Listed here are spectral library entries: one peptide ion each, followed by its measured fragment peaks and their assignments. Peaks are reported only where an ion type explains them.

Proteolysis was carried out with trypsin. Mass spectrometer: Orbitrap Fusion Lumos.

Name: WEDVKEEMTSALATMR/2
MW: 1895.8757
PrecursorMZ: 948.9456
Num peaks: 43
129.113 17 immonium R
158.091 18 y1-NH3+
159.091 155 immonium W
175.119 97 y1+
228.171 48 internal VK
240.133 43 internal KE-H2O
245.076 39 internal ED
258.143 17 internal KE
288.133 71 a2+
306.159 26 y2+
316.128 151 b2+
339.203 16 internal VKE-H2O
357.212 30 internal VKE
389.191 16 y3-H2O+
390.179 28 y3-NH3+
407.208 60 y3+
431.155 440 b3+
472.240 36 internal EDVK
478.245 73 y4+
502.229 92 a4+
530.224 41 b4+
591.326 42 y5+
662.363 77 y6+
733.868 33 y13++
749.396 193 y7+
759.366 24 a6+
769.346 74 b6-H2O+
787.359 66 b6+
791.374 25 y14++
850.442 327 y8+
855.908 21 y15++
916.410 28 b7+
940.436 55 parent-NH3++
981.482 436 y9+
1092.520 55 y10-H2O+
1110.523 626 y10+
1221.547 140 y11-H2O+
1239.567 999 y11+
1349.641 18 y12-H2O+
1350.627 18 y12-NH3+
1367.665 690 y12+
1466.726 55 y13+
1581.771 70 y14+
Probability correct: 99%

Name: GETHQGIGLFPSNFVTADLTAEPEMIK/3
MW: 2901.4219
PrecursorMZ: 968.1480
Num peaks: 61
110.071 50 immonium H
120.081 304 immonium F
129.102 43 y1-H2O+
130.086 35 y1-NH3+
145.097 36 internal TA-CO
147.113 78 y1+
157.097 33 internal PS-CO
167.081 30 internal PS-H2O
173.092 43 internal TA
185.092 55 internal PS
199.107 28 internal EP-CO
201.123 46 internal VT
217.135 48 internal FP-CO
227.102 184 internal EP
234.123 53 internal NF-CO
245.130 30 internal FP
260.196 65 y2+
262.119 44 internal NF
281.124 120 internal PSN-H2O
288.119 92 b3+
299.135 261 internal PSN
349.148 33 internal SNF
358.142 301 internal PEM
391.238 128 y3+
397.183 43 a4+
425.175 74 b4+
446.203 290 internal FPSN
471.227 133 internal PEMI
545.269 72 internal PSNFV
553.236 158 b5+
599.315 31 y5-H2O+
610.256 117 b6+
617.332 999 y5+
646.316 30 internal PSNFVT
695.345 99 a7+
705.334 61 b7-H2O+
723.339 233 b7+
728.360 155 y6-H2O+
746.374 182 y6+
762.358 44 b8-H2O+
780.364 200 b8+
784.381 34 b15-NH3++
817.411 275 y7+
865.449 123 a9+
875.430 82 b9-H2O+
893.446 465 b9+
918.459 395 y8+
1012.524 161 a10+
1022.501 48 b10-H2O+
1023.487 67 b10-NH3+
1031.546 189 y9+
1040.514 814 b10+
1146.573 294 y10+
1217.604 195 y11+
1224.594 28 b12+
1300.640 46 y12-H2O+
1310.651 43 a13+
1318.654 422 y12+
1338.650 100 b13+
1417.717 125 y13+
1485.708 231 b14+
Probability correct: 99%